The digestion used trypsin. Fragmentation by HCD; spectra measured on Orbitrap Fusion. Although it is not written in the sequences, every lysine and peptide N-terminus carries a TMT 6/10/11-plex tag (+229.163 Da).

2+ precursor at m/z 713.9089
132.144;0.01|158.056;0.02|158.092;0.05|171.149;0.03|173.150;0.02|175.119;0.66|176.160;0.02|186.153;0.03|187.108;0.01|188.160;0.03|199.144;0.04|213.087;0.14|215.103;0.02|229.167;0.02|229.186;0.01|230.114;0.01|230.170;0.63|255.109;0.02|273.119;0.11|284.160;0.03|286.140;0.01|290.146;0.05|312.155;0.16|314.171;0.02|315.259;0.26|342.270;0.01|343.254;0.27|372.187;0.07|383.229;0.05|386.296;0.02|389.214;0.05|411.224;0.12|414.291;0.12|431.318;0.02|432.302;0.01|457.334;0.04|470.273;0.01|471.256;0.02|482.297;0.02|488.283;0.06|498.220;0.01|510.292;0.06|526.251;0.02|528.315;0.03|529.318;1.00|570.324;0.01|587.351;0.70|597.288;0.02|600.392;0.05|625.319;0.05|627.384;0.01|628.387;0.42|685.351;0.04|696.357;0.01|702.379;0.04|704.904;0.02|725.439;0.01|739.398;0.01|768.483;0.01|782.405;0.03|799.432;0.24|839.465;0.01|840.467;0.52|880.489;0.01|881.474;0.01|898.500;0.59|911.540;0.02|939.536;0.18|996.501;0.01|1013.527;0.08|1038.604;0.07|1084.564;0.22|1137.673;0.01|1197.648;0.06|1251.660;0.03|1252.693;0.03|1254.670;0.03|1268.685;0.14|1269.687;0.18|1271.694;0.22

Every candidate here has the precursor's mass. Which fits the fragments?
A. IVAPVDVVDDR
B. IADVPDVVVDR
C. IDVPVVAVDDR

Chosen: B (IADVPDVVVDR).

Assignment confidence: 0.99
Annotated peaks:
y1-NH3	158.092
internal-VV-CO	171.149
y1	175.119
internal-DV-CO	187.108
internal-VV	199.144
internal-PD	213.087
internal-DV	215.103
tag ion	230.170
y2-NH3	273.119
internal-ADV	286.140
y2	290.146
internal-DVP	312.155
internal-DVV	314.171
a1	315.259
b1	343.254
y3-NH3	372.187
a2	386.296
y3	389.214
internal-VPDV	411.224
b2	414.291
y4-H2O	470.273
y4-NH3	471.256
y4	488.283
internal-PDVVV	510.292
b3	529.318
y5-NH3	570.324
y5	587.351
a4	600.392
internal-PDVVVD	625.319
b4	628.387
y6-NH3	685.351
y6	702.379
prec-H2O^2+	704.904
b5	725.439
y7-NH3	782.405
y7	799.432
b6	840.467
y8-H2O	880.489
y8-NH3	881.474
y8	898.500
a7	911.540
b7	939.536
y9-NH3	996.501
y9	1013.527
b8	1038.604
y10	1084.564
b9	1137.673
b10	1252.693